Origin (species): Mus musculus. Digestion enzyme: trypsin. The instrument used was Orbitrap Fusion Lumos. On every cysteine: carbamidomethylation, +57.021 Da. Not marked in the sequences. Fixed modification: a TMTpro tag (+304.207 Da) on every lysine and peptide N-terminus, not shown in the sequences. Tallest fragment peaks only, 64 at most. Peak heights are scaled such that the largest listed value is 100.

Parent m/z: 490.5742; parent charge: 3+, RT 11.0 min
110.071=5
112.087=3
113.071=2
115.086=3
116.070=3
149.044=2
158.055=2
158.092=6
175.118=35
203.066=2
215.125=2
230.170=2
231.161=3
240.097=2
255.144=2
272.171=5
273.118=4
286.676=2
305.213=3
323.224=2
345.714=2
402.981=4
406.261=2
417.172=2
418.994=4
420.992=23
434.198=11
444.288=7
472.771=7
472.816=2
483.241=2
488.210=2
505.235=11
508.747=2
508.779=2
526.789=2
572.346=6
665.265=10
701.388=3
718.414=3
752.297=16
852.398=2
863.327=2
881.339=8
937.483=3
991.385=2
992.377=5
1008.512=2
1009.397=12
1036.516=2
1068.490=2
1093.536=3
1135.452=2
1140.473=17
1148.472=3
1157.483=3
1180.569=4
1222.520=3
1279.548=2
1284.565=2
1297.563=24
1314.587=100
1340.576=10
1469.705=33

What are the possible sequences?
1. RQESCAGSDR 99%

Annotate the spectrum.
ion	m/z
y1	175.118
y4	434.198
y5	505.235
y6	665.265
y7	752.297
y8	881.339
y9	1009.397
b1++	231.161
b3	718.414
b5++	483.241
b6	1036.516
b7	1093.536
b8	1180.569
y1-NH3	158.092
y2-NH3	273.118
y4-NH3	417.172
y5-NH3	488.210
y8-H2O	863.327
y9-H2O	991.385
y9-NH3	992.377
b2-NH3	572.346
b2-NH3++	286.676
b3-NH3	701.388
a6	1008.512
precursor	1469.705
Imm-R-NH3	112.087
intact tag	305.213

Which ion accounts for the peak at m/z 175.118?
Ion: y1. m/z: 175.118. Corresponds to the last residue (R), charge 1+.

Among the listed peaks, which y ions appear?
y1, y4, y5, y6, y7, y8 and y9.

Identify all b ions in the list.
b1, b3, b5, b6, b7 and b8.